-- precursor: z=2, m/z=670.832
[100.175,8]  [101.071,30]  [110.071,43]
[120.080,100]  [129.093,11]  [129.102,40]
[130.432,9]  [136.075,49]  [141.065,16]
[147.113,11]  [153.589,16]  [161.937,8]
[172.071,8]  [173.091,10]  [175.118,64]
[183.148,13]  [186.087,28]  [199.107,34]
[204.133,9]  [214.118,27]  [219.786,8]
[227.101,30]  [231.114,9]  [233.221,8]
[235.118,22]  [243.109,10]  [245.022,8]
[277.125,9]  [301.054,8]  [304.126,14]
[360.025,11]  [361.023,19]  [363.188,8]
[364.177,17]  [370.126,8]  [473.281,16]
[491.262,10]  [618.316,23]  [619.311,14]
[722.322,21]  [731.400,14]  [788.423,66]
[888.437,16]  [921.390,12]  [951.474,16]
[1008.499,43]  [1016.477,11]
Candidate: GGAFGYGLSENIR
Reliability: 99%
Modifications: none; Molecular formula: C59H89N17O19; Explained intensity: 42%; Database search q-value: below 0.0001; Protein match: T6SS Phospholipase effector Tle1-like catalytic domain-containing protein (NITMOv2_1396, A0A0K2GA44); Position in protein: 57-69; Taxon: Nitrospira moscoviensis; Residues the ladder does not order: G1-A3, S9-I12
Fragment matches:
[100.175,8](none)  [101.071,30](none)  [110.071,43](none)
[120.080,100](imm(F))  [129.093,11](none)  [129.102,40](none)
[130.432,9](none)  [136.075,49](imm(Y))  [141.065,16](none)
[147.113,11](none)  [153.589,16](none)  [161.937,8](none)
[172.071,8](none)  [173.091,10](none)  [175.118,64](y1)
[183.148,13](none)  [186.087,28](b3)  [199.107,34](none)
[204.133,9](none)  [214.118,27](none)  [219.786,8](none)
[227.101,30](none)  [231.114,9](none)  [233.221,8](none)
[235.118,22](none)  [243.109,10](none)  [245.022,8](none)
[277.125,9](none)  [301.054,8](none)  [304.126,14](none)
[360.025,11](none)  [361.023,19](none)  [363.188,8](none)
[364.177,17](none)  [370.126,8](none)  [473.281,16](none)
[491.262,10](none)  [618.316,23](y5)  [619.311,14](none)
[722.322,21](none)  [731.400,14](y6)  [788.423,66](y7)
[888.437,16](none)  [921.390,12](b10-18)  [951.474,16](y8)
[1008.499,43](y9)  [1016.477,11](none)

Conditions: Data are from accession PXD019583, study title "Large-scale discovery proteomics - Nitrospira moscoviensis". The sample derives from Nitrospira moscoviensis. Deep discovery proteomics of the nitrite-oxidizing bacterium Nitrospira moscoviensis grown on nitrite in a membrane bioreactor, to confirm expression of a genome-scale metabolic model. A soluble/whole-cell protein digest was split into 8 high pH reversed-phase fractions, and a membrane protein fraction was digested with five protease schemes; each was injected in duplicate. The digest was prepared with trypsin. Tandem mass spectra were obtained on Q Exactive.